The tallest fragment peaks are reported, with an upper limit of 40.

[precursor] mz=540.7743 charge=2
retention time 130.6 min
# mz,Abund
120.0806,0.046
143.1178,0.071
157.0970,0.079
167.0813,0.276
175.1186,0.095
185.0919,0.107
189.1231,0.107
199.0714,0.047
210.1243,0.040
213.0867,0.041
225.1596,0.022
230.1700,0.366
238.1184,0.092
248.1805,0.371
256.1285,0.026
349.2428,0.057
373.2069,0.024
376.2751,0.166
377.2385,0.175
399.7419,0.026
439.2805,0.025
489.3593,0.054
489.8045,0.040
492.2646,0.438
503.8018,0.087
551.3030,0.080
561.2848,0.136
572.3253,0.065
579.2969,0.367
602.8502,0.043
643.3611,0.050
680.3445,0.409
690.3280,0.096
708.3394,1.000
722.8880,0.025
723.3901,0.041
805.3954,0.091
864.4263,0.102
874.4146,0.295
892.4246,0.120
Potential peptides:
  (tmt)-FDSEPSAV (99%)
PTMs: a TMT 6/10/11-plex tag on the N-terminus | Molecular formula: C45[13C]4H74N9[15N]O17 | Calculated mass: 1079.5338 Da | Precursor mass error: +0.2 ppm | Explained intensity: 77% | Bond coverage: 6 of 7 | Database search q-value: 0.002 | From protein: Protein SON (SON, P18583) | Observed mass: 1079.534 Da | Cleavage: one end was not made by the enzyme
Annotation:
120.0806 immonium F
157.0970 int. PS-CO
167.0813 int. PS-H2O
185.0919 int. PS
189.1231 y2+
230.1700 tag ion
238.1184 int. PSA-H2O
256.1285 int. PSA
349.2428 a1+
373.2069 y4+
377.2385 b1+
492.2646 b2+
551.3030 a3+
561.2848 b3-H2O+
579.2969 b3+
680.3445 a4+
690.3280 b4-H2O+
708.3394 b4+
805.3954 b5+
864.4263 a6+
874.4146 b6-H2O+
892.4246 b6+

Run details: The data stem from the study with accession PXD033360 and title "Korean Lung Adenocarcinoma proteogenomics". Sample from Homo sapiens. Sample conditions: material: lung tissue; clinical group: never-smoker lung adenocarcinoma without EGFR or ALK alteration; extract: tryptic peptides, high-pH reversed-phase fraction, global proteome; fraction: 10. Digestion protease: trypsin. Instrument: Q Exactive, HCD.